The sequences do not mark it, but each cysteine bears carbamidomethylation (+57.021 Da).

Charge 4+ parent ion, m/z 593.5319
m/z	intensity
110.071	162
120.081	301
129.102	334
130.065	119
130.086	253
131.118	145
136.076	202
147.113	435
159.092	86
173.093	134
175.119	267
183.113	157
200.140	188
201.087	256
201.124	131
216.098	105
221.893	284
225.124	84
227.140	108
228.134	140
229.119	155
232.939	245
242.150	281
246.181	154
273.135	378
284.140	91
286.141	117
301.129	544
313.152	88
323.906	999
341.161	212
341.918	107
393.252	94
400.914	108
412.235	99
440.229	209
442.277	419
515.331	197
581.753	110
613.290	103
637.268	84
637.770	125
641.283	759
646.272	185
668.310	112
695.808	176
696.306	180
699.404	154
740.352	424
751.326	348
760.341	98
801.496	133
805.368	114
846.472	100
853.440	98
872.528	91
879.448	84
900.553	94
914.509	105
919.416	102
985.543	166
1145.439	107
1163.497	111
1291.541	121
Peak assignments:
* 110.07 = Imm-H
* 120.08 = Imm-F
* 129.10 = y1-H2O
* 130.09 = y1-NH3
* 136.08 = Imm-Y
* 147.11 = y1
* 159.09 = Imm-W
* 200.14 = int QV-CO
* 201.12 = int VE-CO
* 228.13 = int QV
* 229.12 = int VE
* 242.15 = int LQ
* 246.18 = y2
* 273.14 = a2
* 284.14 = int PW
* 301.13 = b2
* 341.16 = int PWG
* 393.25 = y3
* 440.23 = int PWGV
* 581.75 = y9 2+
* 613.29 = a5
* 637.27 = y10-H2O 2+
* 637.77 = y10-H2O 2+ 13C
* 641.28 = b5
* 646.27 = y10 2+
* 668.31 = y5
* 695.81 = y11 2+
* 696.31 = y11 2+ 13C
* 740.35 = b6
* 751.33 = y12-NH3 2+
* 805.37 = y6
* 853.44 = b7
* 919.42 = y7
* 1291.54 = y10
Ranking:
1. HYPWGVLQVENENHCDFVK [0.99]
Matched intensity: 58%
From protein: Septin-14 (SEPTIN14, Q6ZU15)
Position in protein: 265-283
Measured neutral mass: 2370.098 Da

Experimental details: This one is from Homo sapiens. Conditions of this sample: clinical group: histologically normal; time: adult; material: ovary; extract: SDS-PAGE gel protein fractionation; method: gel fractionation, LTQ Orbitrap Elite; fraction: 16. The enzyme used for digestion was trypsin. Peptide fragmentation: HCD.